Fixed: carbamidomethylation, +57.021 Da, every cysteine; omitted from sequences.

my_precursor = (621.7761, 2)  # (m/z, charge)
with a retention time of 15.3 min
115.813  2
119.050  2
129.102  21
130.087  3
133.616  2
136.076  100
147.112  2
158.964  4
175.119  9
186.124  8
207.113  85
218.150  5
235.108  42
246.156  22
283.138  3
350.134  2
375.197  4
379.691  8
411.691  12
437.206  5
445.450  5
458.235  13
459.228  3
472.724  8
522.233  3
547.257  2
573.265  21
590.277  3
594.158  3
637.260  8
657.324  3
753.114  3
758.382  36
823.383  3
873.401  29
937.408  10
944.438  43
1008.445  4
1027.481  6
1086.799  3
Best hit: AYADGKDM[+15.9949]EAR
P(correct): 0.99
Calculated mass: 1241.5347 Da | Share of listed intensity explained: 84% | Cleavages seen: 8 of 10 | Order not shown by the fragments: A1-Y2, G5-K6
Peaks accounted for:
m/z 136.076: immonium Y
m/z 175.119: y1
m/z 186.124: int. GK
m/z 207.113: a2
m/z 235.108: b2
m/z 246.156: y2
m/z 350.134: int. YAD
m/z 375.197: y3
m/z 379.691: y7-CH4SO 2+
m/z 411.691: y7 2+
m/z 458.235: y4-CH4SO
m/z 522.233: y4
m/z 573.265: y5-CH4SO
m/z 637.260: y5
m/z 758.382: y7-CH4SO
m/z 873.401: y8-CH4SO
m/z 937.408: y8
m/z 944.438: y9-CH4SO
m/z 1008.445: y9

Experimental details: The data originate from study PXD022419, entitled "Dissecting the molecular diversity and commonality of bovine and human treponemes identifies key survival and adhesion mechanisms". Recorded for this sample: material: cell pellet. Protease for the digest: trypsin. Acquisition was done on Q Exactive.